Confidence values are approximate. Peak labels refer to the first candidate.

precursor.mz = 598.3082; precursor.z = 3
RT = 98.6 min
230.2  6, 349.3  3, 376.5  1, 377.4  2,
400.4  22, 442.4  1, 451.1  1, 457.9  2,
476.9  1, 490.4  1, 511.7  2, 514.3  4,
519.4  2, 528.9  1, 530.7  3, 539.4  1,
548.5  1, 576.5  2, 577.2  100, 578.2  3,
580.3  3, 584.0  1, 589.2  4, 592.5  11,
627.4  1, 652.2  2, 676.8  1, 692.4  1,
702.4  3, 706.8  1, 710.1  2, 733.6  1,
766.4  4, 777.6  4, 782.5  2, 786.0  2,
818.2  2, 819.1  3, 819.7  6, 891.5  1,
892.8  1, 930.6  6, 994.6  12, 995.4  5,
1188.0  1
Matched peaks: 349.3 (a1) | 400.4 (y5 2+) | 514.3 (y7 2+) | 577.2 (b8 2+) | 592.5 (prec-H2O 3+) | 766.4 (b4) | 994.6 (b6)
Rank 1: [+229.1629]-FM[+15.9949]IELDGTENK[+229.1629] plus a sodium ion in place of a proton (+21.982 Da), site not determined (fairly high, 90%)
Organism: Mus musculus

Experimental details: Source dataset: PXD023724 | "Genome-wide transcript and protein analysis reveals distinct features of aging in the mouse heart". The sample material stems from Mus musculus. Conditions of this sample: strain: Diversity Outbred; material: heart; mixed in run: 10 mice of ages 6, 12 and 18 months, both sexes. Proteins were subjected to digestion with trypsin. The fragmentation method was CID, and the measurements were made on Orbitrap Fusion. Fragment masses are of low resolution, good to about 0.5 m/z.